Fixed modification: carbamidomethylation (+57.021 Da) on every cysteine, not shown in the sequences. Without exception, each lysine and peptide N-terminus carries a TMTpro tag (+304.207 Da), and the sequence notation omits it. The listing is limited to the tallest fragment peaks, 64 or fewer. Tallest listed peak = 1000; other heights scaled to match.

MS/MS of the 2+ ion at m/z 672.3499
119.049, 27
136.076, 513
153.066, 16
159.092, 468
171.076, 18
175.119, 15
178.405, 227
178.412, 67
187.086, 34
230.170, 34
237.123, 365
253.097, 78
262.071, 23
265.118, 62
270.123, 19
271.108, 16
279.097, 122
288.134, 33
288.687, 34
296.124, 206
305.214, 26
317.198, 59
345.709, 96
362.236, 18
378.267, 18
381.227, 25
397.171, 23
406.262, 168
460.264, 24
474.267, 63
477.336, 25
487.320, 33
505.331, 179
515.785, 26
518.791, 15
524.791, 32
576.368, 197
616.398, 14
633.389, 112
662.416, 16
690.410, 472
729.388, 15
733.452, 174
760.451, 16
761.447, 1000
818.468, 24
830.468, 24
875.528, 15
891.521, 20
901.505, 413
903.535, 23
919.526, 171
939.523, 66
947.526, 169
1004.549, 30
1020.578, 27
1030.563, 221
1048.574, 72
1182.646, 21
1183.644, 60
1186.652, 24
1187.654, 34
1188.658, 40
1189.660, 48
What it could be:
* TVAGGAWTYN - 99%
Formula: C55[13C]7H91N13[15N]2O18 | Monoisotopic mass: 1342.6842 Da | Bonds covered: 8 of 9 | Source protein: Large ribosomal subunit protein eL43 (RPL37A, P61513) | Residues: 63-72
Explained peaks:
b6: 761.447
imm(Y): 136.076
b5: 690.410
imm(W): 159.092
internal TY-CO: 237.123
b8-H2O: 1030.563
y2: 296.124
b3: 576.368
b2: 505.331
a6: 733.452
a7: 919.526
b7: 947.526
b1: 406.262
y2-NH3: 279.097
b4: 633.389
b8: 1048.574
internal TY: 265.118
b2-H2O: 487.320
internal WT: 288.134
a8: 1020.578
intact tag: 305.214
a2: 477.336
y3: 397.171
internal WT-H2O: 270.123
a1: 378.267
a5: 662.416

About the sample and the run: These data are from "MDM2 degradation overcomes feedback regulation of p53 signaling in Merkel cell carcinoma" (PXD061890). The sample under study is from Homo sapiens. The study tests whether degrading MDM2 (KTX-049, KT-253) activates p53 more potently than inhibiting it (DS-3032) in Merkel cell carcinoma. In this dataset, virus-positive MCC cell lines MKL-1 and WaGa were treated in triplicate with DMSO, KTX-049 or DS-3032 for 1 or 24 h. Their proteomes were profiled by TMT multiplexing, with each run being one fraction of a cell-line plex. The protease here was trypsin. The fragmentation method was HCD, and the measurements were made on Orbitrap Fusion Lumos.